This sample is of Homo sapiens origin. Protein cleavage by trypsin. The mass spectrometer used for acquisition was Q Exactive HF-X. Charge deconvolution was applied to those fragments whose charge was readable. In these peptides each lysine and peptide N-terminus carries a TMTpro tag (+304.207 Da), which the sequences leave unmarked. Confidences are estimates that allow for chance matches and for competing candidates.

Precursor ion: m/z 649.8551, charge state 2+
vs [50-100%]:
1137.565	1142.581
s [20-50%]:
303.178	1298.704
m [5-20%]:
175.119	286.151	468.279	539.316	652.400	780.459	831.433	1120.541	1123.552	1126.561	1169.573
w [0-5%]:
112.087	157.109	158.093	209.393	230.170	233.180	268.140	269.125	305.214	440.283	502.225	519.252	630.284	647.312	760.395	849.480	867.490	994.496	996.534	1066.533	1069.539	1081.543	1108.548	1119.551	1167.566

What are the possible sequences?
1. YALQSQ(deam)QR 99%

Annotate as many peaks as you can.
112.09 (imm(R-17)); 157.11 (y1-18); 158.09 (y1-17); 175.12 (y1); 286.15 (y2-17); 303.18 (y2); 305.21 (cleaved tag); 440.28 (a1); 468.28 (b1); 502.23 (y4-17); 519.25 (y4); 539.32 (b2); 630.28 (y5-17); 647.31 (y5); 652.40 (b3); 760.40 (y6); 780.46 (b4); 831.43 (y7); 849.48 (b5-18); 867.49 (b5); 996.53 (b6); 1298.70 (parent)

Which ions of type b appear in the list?
b1, b2, b3, b4, b5 and b6.

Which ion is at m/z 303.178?
What appears at m/z 303.178 is y2, namely the last 2 residues (QR), charge 1+.

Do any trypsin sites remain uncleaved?
None.

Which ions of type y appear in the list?
y1, y2, y4, y5, y6 and y7.